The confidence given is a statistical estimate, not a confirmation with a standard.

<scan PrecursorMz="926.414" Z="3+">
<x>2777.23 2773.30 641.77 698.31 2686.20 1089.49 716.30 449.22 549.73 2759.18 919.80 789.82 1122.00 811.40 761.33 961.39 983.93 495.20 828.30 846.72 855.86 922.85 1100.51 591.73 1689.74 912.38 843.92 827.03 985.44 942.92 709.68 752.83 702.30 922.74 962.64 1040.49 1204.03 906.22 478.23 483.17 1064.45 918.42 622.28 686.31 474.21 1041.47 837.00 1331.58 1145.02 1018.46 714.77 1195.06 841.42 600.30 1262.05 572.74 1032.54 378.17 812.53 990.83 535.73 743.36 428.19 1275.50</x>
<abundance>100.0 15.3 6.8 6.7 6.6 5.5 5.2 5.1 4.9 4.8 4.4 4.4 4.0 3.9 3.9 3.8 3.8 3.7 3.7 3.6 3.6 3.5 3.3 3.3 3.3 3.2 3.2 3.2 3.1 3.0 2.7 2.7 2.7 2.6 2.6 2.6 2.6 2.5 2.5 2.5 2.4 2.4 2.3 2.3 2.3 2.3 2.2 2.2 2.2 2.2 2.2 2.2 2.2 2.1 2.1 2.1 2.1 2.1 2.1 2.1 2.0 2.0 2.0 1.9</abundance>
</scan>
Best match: NEKC(cam)HEHYTTEFLYNLYSSEGR
Confidence: 0.60
Close rivals: something unlisted (prob. 0.40)
Matched peaks: 2777.23 precursor, 641.77 b10-H2O²⁺, 698.31 y6, 549.73 b8²⁺, 1122.00 b17²⁺, 811.40 y7, 983.93 b15²⁺, 591.73 b9-NH3²⁺, 1689.74 b13, 1040.49 b16²⁺

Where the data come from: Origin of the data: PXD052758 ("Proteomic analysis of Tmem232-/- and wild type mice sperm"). The sample analysed here came from Mus musculus. Sample details: material: sperm from caudal epididymis; time: 8 weeks old; multiplexed genotypes: Tmem232 knockout and wild type. Digestion protease: trypsin. The spectra were recorded on timsTOF Pro. Fragment m/z values are singly charged equivalents where a charge could be assigned, and as recorded otherwise.